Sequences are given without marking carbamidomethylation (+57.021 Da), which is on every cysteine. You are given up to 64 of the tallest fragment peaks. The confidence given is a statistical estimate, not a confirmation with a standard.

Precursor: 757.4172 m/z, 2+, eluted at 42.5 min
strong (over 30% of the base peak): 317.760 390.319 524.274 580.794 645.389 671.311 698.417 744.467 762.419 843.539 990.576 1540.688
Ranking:
* (pyro)-QADLLM(ox)VVGTINLK (fairly confident, 90%)
Modifications: cyclisation to pyroglutamate on the N-terminus and oxidation on M6
Calculated mass: 1512.8222 Da
Backbone bonds with an ion: 4 of 13
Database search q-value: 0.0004
Protein: NADH-quinone oxidoreductase subunit B (nuoB, Q1D8S3)
Position in protein: 75-88
Species: Myxococcus xanthus
Neutral mass: 1512.820 Da
Order taken from the database: Q1-L5, G9-K14
Interpreted peaks: y6 (645.389) | y7 +V (744.467) | y8 +V (843.539) | y9 +M(ox) (990.576) | b5 (524.274) | b6 +M(ox) (671.311)

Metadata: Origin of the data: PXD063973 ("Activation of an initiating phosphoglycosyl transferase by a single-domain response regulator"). Species of origin: Myxococcus xanthus DK 1622. The sample: strain: DK1622 background; material: cells. Proteins were digested with trypsin. The peptide ions were fragmented by HCD; the mass spectrometer was Orbitrap Exploris 480.